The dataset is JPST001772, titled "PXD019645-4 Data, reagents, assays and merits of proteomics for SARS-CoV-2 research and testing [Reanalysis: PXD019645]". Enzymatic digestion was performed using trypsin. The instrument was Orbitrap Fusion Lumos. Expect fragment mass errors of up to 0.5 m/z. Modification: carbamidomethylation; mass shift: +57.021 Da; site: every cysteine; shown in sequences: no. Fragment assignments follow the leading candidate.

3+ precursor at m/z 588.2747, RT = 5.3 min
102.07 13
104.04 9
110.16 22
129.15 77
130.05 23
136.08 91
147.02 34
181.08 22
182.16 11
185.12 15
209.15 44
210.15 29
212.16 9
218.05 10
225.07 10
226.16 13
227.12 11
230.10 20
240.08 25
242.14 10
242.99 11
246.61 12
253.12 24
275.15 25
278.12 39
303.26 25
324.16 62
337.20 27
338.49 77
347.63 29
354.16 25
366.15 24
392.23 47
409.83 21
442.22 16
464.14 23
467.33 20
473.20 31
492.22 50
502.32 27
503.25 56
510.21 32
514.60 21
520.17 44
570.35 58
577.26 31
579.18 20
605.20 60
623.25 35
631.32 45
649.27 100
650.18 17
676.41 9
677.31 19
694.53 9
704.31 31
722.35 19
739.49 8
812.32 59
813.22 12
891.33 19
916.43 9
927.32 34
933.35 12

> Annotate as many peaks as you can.
147.02 [y1 +K] | 278.12 [y2 +M] | 392.23 [y3 +N] | 520.17 [y4 +Q] | 649.27 [y5 +E] | 812.32 [y6 +Y] | 927.32 [y7 +D] | 464.14 [y7^2+] | 510.21 [b4] | 623.25 [b5 +L] | 722.35 [b6 +V] | 240.08 [b2-18] | 492.22 [b4-18] | 704.31 [b6-18] | 467.33 [b8-18^2+] | 677.31 [b11-18^2+] | 102.07 [a1] | 230.10 [a2] | 104.04 [M immonium] | 110.16 [H immonium] | 136.08 [Y immonium] | 650.18 [y5 13C] | 813.22 [y6 13C]

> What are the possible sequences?
EKDHLVNDYEQNMK
Certainty: secure, 99%

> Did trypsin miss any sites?
Number missed: 1, directly after K2.